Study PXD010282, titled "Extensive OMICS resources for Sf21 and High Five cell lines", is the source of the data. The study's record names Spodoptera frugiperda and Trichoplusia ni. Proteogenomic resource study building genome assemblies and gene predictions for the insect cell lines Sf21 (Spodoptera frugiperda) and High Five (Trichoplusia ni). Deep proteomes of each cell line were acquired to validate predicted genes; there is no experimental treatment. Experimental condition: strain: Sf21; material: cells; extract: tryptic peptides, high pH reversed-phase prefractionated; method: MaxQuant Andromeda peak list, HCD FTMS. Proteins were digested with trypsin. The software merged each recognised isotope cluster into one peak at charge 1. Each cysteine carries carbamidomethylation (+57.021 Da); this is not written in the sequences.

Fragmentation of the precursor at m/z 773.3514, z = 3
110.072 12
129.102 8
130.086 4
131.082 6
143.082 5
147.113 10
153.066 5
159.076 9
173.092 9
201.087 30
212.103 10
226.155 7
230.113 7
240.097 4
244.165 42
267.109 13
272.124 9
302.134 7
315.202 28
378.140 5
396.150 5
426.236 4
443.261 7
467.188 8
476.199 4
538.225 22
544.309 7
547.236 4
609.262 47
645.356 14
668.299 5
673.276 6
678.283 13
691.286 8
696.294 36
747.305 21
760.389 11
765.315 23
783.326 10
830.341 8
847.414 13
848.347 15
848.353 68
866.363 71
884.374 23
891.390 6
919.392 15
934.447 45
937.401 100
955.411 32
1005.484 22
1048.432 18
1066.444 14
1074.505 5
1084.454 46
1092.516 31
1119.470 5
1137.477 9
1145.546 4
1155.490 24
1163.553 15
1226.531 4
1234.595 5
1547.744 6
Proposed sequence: HEEAAASSTAEAASASSDTTQAPK [99%]
PTMs: none
Monoisotopic mass: 2317.0306 Da
Mass error: +0.8 ppm
Share of listed intensity explained: 82%
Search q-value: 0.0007
Precursor neutral mass: 2317.032 Da
Order not fixed by the main ion series: H1-E2
Labelled peaks:
937.40	b10-18
866.36	b9-18
609.26	b6
1084.45	b11
934.45	y9
244.17	y2
696.29	b7
955.41	b10
1092.52	y11
201.09	internal EA
315.20	y3
1155.49	b12
765.32	b8-18
884.37	b9
538.23	b5
1005.48	y10
1163.55	y12
1066.44	b11-18
645.36	y6
267.11	b2
847.41	y8
678.28	b7-18
110.07	Imm-H
760.39	y7
783.33	b8
147.11	y1
212.10	internal TQ-18
272.12	internal EAA
159.08	internal AS
1137.48	b12-18
173.09	internal TA
467.19	b4
129.10	y1-18
302.13	internal TAE
544.31	y5
226.16	y2-18
230.11	internal TQ
443.26	y4
131.08	internal AS-28
1074.51	y11-18
1234.60	y13
396.15	b3
668.30	a7
143.08	internal AA
378.14	b3-18
1226.53	b13
426.24	y4-17
1145.55	y12-18
130.09	y1-17